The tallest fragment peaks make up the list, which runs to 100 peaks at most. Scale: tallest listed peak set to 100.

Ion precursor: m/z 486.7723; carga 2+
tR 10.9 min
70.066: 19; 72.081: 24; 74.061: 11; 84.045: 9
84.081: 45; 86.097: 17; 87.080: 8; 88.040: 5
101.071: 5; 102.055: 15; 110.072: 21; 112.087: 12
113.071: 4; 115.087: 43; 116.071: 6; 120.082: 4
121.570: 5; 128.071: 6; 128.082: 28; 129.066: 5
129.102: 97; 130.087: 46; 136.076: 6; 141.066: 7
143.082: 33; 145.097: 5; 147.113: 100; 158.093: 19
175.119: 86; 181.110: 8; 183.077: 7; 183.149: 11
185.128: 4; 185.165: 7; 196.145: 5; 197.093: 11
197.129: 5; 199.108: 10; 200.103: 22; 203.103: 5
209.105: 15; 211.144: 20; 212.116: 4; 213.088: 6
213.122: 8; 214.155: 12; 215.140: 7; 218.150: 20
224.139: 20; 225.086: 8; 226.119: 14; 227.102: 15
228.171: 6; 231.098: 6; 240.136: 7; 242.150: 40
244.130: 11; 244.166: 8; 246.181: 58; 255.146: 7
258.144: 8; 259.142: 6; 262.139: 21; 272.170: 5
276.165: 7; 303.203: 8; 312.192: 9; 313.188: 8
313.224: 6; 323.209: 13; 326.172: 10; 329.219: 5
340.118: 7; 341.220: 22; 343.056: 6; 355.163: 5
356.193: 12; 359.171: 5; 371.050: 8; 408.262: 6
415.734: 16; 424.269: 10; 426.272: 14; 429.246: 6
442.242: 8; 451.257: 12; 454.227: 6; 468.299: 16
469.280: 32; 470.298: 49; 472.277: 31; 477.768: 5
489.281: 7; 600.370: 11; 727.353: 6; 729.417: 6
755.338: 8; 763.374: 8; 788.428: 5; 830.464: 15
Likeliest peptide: AATEKPEVK 99%
Mods: none; Intensity explained: 43%; Bond coverage: 7 of 8; From protein: 26S rRNA (cytosine-C(5))-methyltransferase nsun-1 (nsun-1, Q9TYV5); Position in protein: 15-23
Peak identities: 70.066 imm. P; 72.081 imm. V; 74.061 imm. T; 84.045 imm. E-H2O; 84.081 imm. K-NH3; 102.055 imm. E; 115.087 a2; 129.102 y1-H2O; 130.087 y1-NH3; 143.082 b2; 147.113 y1; 226.119 b3-H2O; 228.171 y2-H2O; 244.130 b3; 246.181 y2; 326.172 int. PEV; 355.163 b4-H2O; 415.734 y7^2+; 442.242 y8-H2O^2+; 451.257 y8^2+; 472.277 y4; 477.768 precursor-H2O^2+; 600.370 y5; 727.353 b7; 729.417 y6; 830.464 y7

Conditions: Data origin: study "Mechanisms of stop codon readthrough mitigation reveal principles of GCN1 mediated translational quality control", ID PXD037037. Species in the dataset: Caenorhabditis elegans and Homo sapiens. Enzyme used for proteolysis: trypsin. Acquisition: HCD on Q Exactive HF.